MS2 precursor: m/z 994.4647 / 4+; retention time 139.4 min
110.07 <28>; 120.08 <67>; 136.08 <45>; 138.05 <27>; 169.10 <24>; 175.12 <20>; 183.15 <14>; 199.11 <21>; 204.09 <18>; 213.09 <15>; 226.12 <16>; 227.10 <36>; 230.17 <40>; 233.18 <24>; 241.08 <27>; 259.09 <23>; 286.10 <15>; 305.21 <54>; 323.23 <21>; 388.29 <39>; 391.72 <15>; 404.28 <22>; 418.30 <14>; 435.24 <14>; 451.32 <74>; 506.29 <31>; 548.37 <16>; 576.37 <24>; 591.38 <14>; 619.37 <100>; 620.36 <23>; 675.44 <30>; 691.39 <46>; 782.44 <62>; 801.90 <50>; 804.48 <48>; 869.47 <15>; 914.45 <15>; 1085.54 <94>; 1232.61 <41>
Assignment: [TMTpro]-NSLYSTDFIVFNDNDGS[Phospho]DDENDDK[TMTpro]DK[TMTpro], probability 90%
Mods: a TMTpro tag on the N-terminus, phosphorylation on S17, a TMTpro tag on K24 and a TMTpro tag on K26
Formula: C148[13C]21H256N35[15N]6O66P
Calculated monoisotopic mass: 3973.8200 Da
Precursor mass error: +2.4 ppm
Bonds covered: 7 of 25
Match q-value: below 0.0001
Protein: Zinc finger protein 292 (ZNF292, O60281)
Residues: 638-663
Organism: Homo sapiens
Stretches of unproven order: N1-S2, T6-D7, I9-D25
Fragment matches: F immonium at 120.08; Y immonium at 136.08; intact tag at 305.21; y1 at 451.32; b2 at 506.29; a3 at 591.38; b3 at 619.37; b4 at 782.44; b5 at 869.47; y11-H3PO4²⁺ at 914.45; b7 at 1085.54; b8 at 1232.61

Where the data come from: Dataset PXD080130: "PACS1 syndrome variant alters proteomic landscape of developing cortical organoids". organism=Homo sapiens. Sample details: material: cortical organoids. The proteins were cleaved with trypsin. Instrument and fragmentation method: Orbitrap Fusion Lumos, HCD.